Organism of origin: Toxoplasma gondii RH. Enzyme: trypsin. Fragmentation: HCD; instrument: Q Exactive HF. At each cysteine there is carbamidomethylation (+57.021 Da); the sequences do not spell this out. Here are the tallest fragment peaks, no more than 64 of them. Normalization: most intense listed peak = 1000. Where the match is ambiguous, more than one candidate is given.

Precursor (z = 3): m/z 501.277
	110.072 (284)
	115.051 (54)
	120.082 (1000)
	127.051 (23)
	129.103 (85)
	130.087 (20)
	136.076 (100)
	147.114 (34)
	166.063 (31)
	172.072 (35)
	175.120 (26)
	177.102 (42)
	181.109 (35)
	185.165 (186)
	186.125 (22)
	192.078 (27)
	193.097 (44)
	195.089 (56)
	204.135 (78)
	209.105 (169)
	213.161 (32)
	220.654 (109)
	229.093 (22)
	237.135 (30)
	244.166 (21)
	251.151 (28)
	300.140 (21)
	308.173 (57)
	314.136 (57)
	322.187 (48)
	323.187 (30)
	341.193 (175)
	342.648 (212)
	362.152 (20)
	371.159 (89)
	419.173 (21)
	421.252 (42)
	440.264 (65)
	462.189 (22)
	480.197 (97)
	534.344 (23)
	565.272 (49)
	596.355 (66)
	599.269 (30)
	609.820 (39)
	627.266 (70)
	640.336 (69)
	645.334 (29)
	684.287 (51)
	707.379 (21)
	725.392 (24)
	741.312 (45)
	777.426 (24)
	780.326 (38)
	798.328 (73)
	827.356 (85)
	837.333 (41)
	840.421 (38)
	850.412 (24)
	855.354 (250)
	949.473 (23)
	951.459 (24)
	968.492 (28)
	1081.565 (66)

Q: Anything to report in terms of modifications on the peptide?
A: None.

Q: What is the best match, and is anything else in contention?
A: LVAHLQDEGVVHGK, secure, 99%

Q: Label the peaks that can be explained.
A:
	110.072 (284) [immonium H]
	115.051 (54) [unassigned]
	120.082 (1000) [unassigned]
	127.051 (23) [unassigned]
	129.103 (85) [y1-H2O]
	130.087 (20) [y1-NH3]
	136.076 (100) [unassigned]
	147.114 (34) [y1]
	166.063 (31) [unassigned]
	172.072 (35) [unassigned]
	175.120 (26) [unassigned]
	177.102 (42) [unassigned]
	181.109 (35) [unassigned]
	185.165 (186) [a2]
	186.125 (22) [y2-H2O]
	192.078 (27) [unassigned]
	193.097 (44) [unassigned]
	195.089 (56) [unassigned]
	204.135 (78) [y2]
	209.105 (169) [unassigned]
	213.161 (32) [b2]
	220.654 (109) [unassigned]
	229.093 (22) [unassigned]
	237.135 (30) [unassigned]
	244.166 (21) [unassigned]
	251.151 (28) [unassigned]
	300.140 (21) [unassigned]
	308.173 (57) [int. VAH]
	314.136 (57) [unassigned]
	322.187 (48) [int. AHL]
	323.187 (30) [b6-NH3²⁺]
	341.193 (175) [y3]
	342.648 (212) [unassigned]
	362.152 (20) [unassigned]
	371.159 (89) [unassigned]
	419.173 (21) [unassigned]
	421.252 (42) [b4]
	440.264 (65) [y4]
	462.189 (22) [unassigned]
	480.197 (97) [unassigned]
	534.344 (23) [b5]
	565.272 (49) [unassigned]
	596.355 (66) [y6]
	599.269 (30) [unassigned]
	609.820 (39) [y11²⁺]
	627.266 (70) [unassigned]
	640.336 (69) [unassigned]
	645.334 (29) [y12²⁺]
	684.287 (51) [unassigned]
	707.379 (21) [y7-H2O]
	725.392 (24) [y7]
	741.312 (45) [unassigned]
	777.426 (24) [b7]
	780.326 (38) [unassigned]
	798.328 (73) [unassigned]
	827.356 (85) [unassigned]
	837.333 (41) [unassigned]
	840.421 (38) [y8]
	850.412 (24) [unassigned]
	855.354 (250) [unassigned]
	949.473 (23) [unassigned]
	951.459 (24) [y9-NH3]
	968.492 (28) [y9]
	1081.565 (66) [y10]

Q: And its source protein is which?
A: Rhoptry protein 4 (ROP4, Q5Y808), residues 402 to 415 (other genes whose proteins hold it: 16).

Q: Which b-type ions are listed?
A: b2, b4, b5 and b7.